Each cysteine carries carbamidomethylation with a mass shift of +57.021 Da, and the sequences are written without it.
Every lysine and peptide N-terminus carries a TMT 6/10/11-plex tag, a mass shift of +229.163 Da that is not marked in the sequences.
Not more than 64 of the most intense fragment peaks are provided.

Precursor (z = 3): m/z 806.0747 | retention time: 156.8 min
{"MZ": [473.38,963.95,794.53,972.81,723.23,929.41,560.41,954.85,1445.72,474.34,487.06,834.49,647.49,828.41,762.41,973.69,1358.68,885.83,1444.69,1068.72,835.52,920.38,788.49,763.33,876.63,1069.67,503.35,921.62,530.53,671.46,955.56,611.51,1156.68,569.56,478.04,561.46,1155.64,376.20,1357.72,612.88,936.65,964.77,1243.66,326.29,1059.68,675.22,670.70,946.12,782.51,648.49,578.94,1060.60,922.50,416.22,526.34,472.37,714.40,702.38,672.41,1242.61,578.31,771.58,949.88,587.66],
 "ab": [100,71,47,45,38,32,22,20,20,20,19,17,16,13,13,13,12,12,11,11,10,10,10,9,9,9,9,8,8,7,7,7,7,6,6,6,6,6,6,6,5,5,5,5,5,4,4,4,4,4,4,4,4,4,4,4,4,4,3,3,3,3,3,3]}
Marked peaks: 376.20 y1, 473.38 y2, 560.41 y3, 647.49 y4, 762.41 y5, 487.06 y7²⁺, 1059.68 y8, 530.53 y8²⁺, 416.22 b1, 503.35 b2, 671.46 b4, 834.49 b5, 1068.72 b7, 1155.64 b8, 1242.61 b9, 1357.72 b10, 1444.69 b11, 723.23 b11²⁺, 771.58 b12²⁺, 885.83 b14²⁺, 929.41 b15²⁺, 972.81 b16²⁺, 955.56 y7-NH3, 1156.68 y9-H2O, 1243.66 y10-H2O, 612.88 b9-H2O²⁺, 876.63 b14-H2O²⁺, 474.34 y2+i, 561.46 y3+i, 648.49 y4+i, 672.41 b4+i, 835.52 b5+i, 1060.60 y8+i, 1069.67 b7+i
Likeliest peptide: WSPAYSFSSDSPLDSSPK
Certainty: very strong, 99%
Theoretical neutral mass: 2415.2000 Da
Error: +0.9 ppm
Explained intensity: 60%
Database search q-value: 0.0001
Source protein: Diacylglycerol lipase-beta (DAGLB, Q8NCG7)
Measured neutral mass: 2415.202 Da

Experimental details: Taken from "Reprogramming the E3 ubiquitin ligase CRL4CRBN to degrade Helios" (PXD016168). Sampled organism(s): Homo sapiens. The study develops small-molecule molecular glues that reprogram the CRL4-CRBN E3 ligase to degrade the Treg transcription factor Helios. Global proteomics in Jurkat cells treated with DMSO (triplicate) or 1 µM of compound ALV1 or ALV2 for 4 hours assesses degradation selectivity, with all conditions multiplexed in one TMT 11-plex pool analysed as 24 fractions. Conditions of this sample: run type: fraction series; strain: Jurkat; material: cells; health: T-cell acute lymphoblastic leukemia cell line; time: 4 hours; tmt channels: vehicle (DMSO) x3, ALV1 1 µM, ALV2 1 µM; fraction: 17. The protease here was trypsin. Fragment spectra were generated by CID and measured on Orbitrap Fusion Lumos. Low-resolution MS/MS; allow 0.5 m/z on fragment masses.